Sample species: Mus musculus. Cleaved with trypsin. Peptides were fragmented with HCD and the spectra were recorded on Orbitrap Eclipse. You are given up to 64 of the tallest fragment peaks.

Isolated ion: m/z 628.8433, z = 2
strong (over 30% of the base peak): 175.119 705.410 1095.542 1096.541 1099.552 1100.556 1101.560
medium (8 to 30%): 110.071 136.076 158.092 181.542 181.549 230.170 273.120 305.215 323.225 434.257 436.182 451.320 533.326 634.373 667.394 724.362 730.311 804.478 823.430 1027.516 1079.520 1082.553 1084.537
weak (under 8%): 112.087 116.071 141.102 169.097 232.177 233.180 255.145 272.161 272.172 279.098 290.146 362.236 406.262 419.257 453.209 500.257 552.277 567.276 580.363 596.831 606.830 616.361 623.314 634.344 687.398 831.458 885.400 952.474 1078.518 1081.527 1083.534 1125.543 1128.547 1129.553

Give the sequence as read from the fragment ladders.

The precursor at m/z 628.8433, charge 2+, has a neutral mass of 1255.672 Da.

From the C-terminus, the y series, with water plus one proton (19.018) as its origin:
y1 175.119: +156.101 = R
y2 290.146: +115.027 = D
y3 453.209: +163.063 = Y
y4 552.277: +99.068 = V
y5 623.314: +71.037 = A
y6 724.362: +101.048 = T
y7 823.430: +99.068 = V
Delta mass, final y ion to intact peptide (MH+): 433.25 = E with the terminal +304.21

With a proton (1.007) as the starting point, the b ladder from the N-terminus reads:
b1 434.257: +433.250 = E with the terminal +304.21
b2 533.326: +99.069 = V
b3 634.373: +101.047 = T
b4 705.410: +71.037 = A
b5 804.478: +99.068 = V
The gap from the last b ion to the whole peptide (MH+, less water) is 434.19, which corresponds to an open gap

The peptide matched here is (tmtpro)-EVTAVYDR; its mass is calculated as 1255.673 Da.

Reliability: very high
Fragment annotation:
175.119 y1
705.410 b4
136.076 imm Y
434.257 b1
823.430 y7
804.478 b5
305.215 intact tag
436.182 y3-17
273.120 y2-17
634.373 b3
533.326 b2
158.092 y1-17
724.362 y6
453.209 y3
272.161 int(VTA)
623.314 y5
290.146 y2
406.262 a1
616.361 b3-18
112.087 imm R-17
552.277 y4
687.398 b4-18